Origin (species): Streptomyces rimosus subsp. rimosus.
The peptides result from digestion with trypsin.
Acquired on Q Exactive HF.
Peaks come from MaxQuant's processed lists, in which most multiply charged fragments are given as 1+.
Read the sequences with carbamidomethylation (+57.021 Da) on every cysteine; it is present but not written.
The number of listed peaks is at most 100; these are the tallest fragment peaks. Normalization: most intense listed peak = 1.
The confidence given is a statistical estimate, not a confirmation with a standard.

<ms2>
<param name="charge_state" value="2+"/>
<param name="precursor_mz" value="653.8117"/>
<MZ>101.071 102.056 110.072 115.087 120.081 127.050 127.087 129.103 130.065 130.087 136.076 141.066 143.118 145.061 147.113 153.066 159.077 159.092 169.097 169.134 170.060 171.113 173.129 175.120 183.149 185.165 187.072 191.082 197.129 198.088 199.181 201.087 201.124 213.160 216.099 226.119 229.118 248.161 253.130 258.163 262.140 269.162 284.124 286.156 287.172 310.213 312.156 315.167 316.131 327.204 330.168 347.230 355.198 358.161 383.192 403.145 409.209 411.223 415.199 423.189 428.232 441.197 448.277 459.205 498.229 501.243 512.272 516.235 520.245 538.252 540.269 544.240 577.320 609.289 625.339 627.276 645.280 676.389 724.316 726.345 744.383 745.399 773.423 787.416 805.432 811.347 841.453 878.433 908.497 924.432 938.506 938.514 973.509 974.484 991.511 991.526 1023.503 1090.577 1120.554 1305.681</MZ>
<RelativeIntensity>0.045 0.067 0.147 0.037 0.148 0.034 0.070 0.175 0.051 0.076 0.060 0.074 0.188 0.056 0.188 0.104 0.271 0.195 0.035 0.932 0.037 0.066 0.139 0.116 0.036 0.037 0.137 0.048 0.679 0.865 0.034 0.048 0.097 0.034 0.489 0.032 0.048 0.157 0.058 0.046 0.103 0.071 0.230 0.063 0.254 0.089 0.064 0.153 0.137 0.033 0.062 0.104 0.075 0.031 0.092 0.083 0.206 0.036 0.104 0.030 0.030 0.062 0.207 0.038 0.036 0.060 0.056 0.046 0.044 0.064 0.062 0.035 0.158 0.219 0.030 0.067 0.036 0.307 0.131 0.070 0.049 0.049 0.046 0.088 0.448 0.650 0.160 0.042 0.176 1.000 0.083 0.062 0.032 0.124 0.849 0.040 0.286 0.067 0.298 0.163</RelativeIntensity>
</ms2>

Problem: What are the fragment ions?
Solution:
mz,ion
924.432,y8
811.347,y7
1120.554,y10
1023.503,y9
159.077,a2
284.124,b3
609.289,y5
409.209,y3
147.113,y1
129.103,y1-H2O
120.081,imm. F
187.072,b2
724.316,y6
262.140,y2
383.192,b4
310.213,int PVI
403.145,int SDAE
130.087,y1-NH3
355.198,a4
102.056,imm. E
538.252,y4
512.272,int PVISD
520.245,y4-H2O

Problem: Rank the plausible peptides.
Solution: DAPVISDAEFDK (99%)